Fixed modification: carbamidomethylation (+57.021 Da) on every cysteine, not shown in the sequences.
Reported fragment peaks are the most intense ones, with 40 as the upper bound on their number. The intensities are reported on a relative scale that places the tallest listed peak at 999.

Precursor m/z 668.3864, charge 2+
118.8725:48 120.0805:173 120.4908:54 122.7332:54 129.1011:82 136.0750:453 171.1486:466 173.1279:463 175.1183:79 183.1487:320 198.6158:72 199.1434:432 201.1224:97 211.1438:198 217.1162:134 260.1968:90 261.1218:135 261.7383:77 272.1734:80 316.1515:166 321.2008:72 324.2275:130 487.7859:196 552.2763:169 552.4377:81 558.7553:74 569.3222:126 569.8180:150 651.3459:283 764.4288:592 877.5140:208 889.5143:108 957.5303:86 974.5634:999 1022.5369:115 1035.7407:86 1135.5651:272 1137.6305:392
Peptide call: VVYPILVEFTR
Confidence in the match: 0.99
Chemical formula: C65H102N14O16 | Monoisotopic mass: 1334.7598 Da | Error: -1.2 ppm | Explained intensity: 70% | Bonds covered: 7 of 10 | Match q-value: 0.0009 | Observed mass: 1334.758 Da | Termini: one end was not made by the enzyme
Fragment assignments:
m/z 175.1183: y1+
m/z 552.2763: y4+
m/z 651.3459: y5+
m/z 764.4288: y6+
m/z 877.5140: y7+
m/z 974.5634: y8+
m/z 487.7859: y8++
m/z 1137.6305: y9+
m/z 569.3222: y9++
m/z 199.1434: b2+
m/z 957.5303: y8-NH3+
m/z 171.1486: a2+
m/z 183.1487: internal-PI-CO
m/z 211.1438: internal-PI
m/z 261.1218: internal-YP
m/z 324.2275: internal-PIL
m/z 120.0805: imm(F)
m/z 136.0750: imm(Y)

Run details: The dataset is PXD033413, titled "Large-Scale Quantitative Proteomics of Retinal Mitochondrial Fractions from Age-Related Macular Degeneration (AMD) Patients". This one is from Homo sapiens. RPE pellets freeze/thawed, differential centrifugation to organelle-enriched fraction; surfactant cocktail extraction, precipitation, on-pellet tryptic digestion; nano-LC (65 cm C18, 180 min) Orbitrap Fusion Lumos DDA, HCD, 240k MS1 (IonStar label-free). Sample details: material: retinal pigment epithelium, organelle-enriched fraction; clinical group: early AMD (Minnesota Grading System stage 2). Digested with trypsin. Data were collected on Orbitrap Fusion Lumos.